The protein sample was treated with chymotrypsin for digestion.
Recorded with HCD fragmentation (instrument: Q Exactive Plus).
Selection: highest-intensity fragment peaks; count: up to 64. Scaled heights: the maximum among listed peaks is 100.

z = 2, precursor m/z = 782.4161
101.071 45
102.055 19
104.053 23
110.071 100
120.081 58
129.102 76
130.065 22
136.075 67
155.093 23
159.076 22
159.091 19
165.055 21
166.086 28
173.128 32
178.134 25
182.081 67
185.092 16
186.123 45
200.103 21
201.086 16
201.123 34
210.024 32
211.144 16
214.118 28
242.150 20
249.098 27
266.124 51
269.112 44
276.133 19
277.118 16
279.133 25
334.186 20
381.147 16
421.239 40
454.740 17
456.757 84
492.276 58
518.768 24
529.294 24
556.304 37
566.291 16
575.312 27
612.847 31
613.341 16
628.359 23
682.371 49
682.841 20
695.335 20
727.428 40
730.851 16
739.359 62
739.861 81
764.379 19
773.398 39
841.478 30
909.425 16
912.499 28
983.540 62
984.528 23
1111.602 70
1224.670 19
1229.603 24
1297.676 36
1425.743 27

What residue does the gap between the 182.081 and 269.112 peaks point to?
The gap comes to 87.031. The residue that fits is serine (S), residue mass 87.032.

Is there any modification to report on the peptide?
No, none to report.

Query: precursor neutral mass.
The calculation (m/z − 1.00728) × 2 returns 1562.818 Da.

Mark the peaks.
ion	m/z
y1 +Y	182.081
y2 +S	269.112
b5	529.294
b6 +V	628.359
b7 +V	727.428
b8++ +N	421.239
b9 +A	912.499
b9++	456.757
b10 +A	983.540
b10++	492.276
b11 +Q	1111.602
b11++	556.304
b12++ +L	612.847
imm Q	101.071
imm M	104.053
imm Y	136.075

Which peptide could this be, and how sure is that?
MARAVVVNAAQLASY
Certainty: secure
Other candidates: none

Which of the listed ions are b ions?
b5, b6, b7, b8, b9, b10, b11 and b12.

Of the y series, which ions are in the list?
y1 and y2.